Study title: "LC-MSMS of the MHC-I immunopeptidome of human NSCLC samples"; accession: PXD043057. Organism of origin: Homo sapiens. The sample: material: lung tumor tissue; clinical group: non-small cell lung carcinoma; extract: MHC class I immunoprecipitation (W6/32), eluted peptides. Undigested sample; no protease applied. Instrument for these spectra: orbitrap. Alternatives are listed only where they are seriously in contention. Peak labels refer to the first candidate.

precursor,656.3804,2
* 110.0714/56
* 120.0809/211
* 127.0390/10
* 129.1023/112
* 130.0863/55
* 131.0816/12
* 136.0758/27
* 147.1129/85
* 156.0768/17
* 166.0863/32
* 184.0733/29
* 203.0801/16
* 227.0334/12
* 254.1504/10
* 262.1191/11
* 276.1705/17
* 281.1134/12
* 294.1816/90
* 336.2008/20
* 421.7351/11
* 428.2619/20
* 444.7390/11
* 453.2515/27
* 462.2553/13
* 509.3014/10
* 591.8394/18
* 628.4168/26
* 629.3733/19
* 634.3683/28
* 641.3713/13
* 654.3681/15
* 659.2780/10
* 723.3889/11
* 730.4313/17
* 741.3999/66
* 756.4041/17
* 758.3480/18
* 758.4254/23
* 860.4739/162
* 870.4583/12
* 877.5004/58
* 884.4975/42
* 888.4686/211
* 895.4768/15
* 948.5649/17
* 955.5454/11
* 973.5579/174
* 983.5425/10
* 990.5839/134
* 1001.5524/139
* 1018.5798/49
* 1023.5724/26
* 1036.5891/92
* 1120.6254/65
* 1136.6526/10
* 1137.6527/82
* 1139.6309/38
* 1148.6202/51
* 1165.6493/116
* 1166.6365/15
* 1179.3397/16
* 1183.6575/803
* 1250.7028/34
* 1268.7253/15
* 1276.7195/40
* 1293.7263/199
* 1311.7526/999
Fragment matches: 147.1129 y1 +K | 294.1816 y2 +F | 641.3713 y5 +SFI | 884.4975 y7 +SR | 428.2619 b4 | 336.2008 b6(2+) +SR | 758.4254 b7 +S | 453.2515 b8(2+) +F | 1018.5798 b9 +I | 1165.6493 b10 +F | 129.1023 y1-H2O | 130.0863 y1-NH3 | 276.1705 y2-H2O | 1023.5724 y8-NH3 | 1136.6526 y9-NH3 | 254.1504 b3-H2O | 654.3681 b6-NH3 | 741.3999 b7-NH3 | 888.4686 b8-NH3 | 444.7390 b8-NH3(2+) | 1001.5524 b9-NH3 | 1148.6202 b10-NH3 | 131.0816 a2 | 730.4313 a7 | 990.5839 a9 | 1137.6527 a10 | 1311.7526 precursor | 120.0809 imm F
Top hit: GTIRSRSFIFK 99%
Chemical formula: C60H98N18O15; Monoisotopic mass: 1310.7459 Da; Precursor error: +0.3 ppm; Explained intensity: 55%; Backbone bonds with an ion: 6 of 10; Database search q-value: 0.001; Order taken from the database: G1-R4, S5-R6